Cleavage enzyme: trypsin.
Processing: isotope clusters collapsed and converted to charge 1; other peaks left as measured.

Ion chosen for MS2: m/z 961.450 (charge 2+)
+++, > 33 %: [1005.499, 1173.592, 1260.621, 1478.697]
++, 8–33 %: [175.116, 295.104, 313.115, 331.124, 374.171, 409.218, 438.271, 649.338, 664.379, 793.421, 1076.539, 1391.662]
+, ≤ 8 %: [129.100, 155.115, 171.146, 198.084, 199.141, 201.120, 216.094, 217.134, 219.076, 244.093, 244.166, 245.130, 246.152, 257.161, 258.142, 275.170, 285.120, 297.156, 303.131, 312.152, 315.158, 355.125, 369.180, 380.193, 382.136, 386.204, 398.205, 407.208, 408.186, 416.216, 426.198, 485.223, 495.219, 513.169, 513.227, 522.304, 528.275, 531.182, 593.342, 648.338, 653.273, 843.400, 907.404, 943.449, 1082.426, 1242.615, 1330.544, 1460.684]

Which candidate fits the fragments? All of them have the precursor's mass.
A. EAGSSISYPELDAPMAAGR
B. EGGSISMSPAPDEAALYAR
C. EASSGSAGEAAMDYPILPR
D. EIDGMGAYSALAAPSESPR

B fits best. Compare the matched b and y ions: 1 for A, 13 for B, 1 for C and 1 for D.

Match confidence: secure
Fragment ions:
244.09 b3
303.13 a4
313.12 b4-H2O
331.12 b4
409.22 y3
426.20 b5-H2O
513.23 b6-H2O
522.30 y4
593.34 y5
664.38 y6
793.42 y7
1005.50 y9
1076.54 y10
1173.59 y11
1242.62 y12-H2O
1260.62 y12
1391.66 y13
1460.68 y14-H2O
1478.70 y14